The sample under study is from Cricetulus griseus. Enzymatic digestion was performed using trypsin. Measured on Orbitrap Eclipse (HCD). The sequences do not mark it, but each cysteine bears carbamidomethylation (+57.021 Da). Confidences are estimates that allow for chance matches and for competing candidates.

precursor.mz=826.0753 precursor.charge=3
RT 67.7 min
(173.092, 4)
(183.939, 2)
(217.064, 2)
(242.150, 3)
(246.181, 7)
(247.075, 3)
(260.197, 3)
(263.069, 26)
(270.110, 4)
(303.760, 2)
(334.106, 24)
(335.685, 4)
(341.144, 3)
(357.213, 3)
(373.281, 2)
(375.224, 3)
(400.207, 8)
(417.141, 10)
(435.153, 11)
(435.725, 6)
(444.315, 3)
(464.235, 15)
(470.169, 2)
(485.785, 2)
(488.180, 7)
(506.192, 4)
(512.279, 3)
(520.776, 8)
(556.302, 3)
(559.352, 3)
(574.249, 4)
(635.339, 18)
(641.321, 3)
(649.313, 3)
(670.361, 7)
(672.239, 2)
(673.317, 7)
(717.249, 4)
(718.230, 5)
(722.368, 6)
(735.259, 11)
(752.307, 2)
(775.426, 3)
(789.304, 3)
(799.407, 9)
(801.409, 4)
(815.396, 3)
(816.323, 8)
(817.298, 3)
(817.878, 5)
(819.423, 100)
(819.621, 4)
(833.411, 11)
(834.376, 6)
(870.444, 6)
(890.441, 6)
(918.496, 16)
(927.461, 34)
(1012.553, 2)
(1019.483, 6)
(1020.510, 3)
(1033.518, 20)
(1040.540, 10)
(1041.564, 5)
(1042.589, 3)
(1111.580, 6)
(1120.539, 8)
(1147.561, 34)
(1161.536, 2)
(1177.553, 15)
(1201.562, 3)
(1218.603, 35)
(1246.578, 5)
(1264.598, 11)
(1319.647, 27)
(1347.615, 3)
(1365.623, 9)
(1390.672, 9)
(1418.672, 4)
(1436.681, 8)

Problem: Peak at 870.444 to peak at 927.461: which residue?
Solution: The residue mass of glycine (G) is 57.021, which matches the gap of 57.017.

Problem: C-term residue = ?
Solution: Lysine, K.

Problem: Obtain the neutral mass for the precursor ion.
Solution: The neutral mass is 2475.204 Da, from (m/z − 1.00728) × 3.

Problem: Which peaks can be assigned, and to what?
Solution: 260.197 = y2 +LK; 373.281 = y3 +L; 444.315 = y4 +A; 559.352 = y5 +D; 775.426 = y7 +TD; 890.441 = y8 +D; 1019.483 = y9 +E; 1120.539 = y10 +T; 1177.553 = y11 +G; 1264.598 = y12 +S; 1365.623 = y13 +T; 1436.681 = y14 +A; 670.361 = b8; 335.685 = b8^2; 799.407 = b9 +E; 400.207 = b9^2; 870.444 = b10 +A; 435.725 = b10^2; 927.461 = b11 +G; 464.235 = b11^2; 1040.540 = b12 +I; 520.776 = b12^2; 1111.580 = b13 +A; 556.302 = b13^2; 1246.578 = y12-H2O; 1347.615 = y13-H2O; 1418.672 = y14-H2O; 641.321 = b15-H2O^2; 1012.553 = a12; 242.150 = AGI internal

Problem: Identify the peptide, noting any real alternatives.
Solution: RAAAASAAEAGIATSGTEDTDDALLK 0.99
Further peaks fit a co-eluting peptide: M[+15.9949]DATANDVPSPYEVK (2+), giving 246.181 = y2; 263.069 = b2; 334.106 = b3; 375.224 = y3; 435.153 = b4; 506.192 = b5; 635.339 = y5; 722.368 = y6; 735.259 = b7; 819.423 = y7; 918.496 = y8; 1033.518 = y9; 1147.561 = y10; 1218.603 = y11; 1319.647 = y12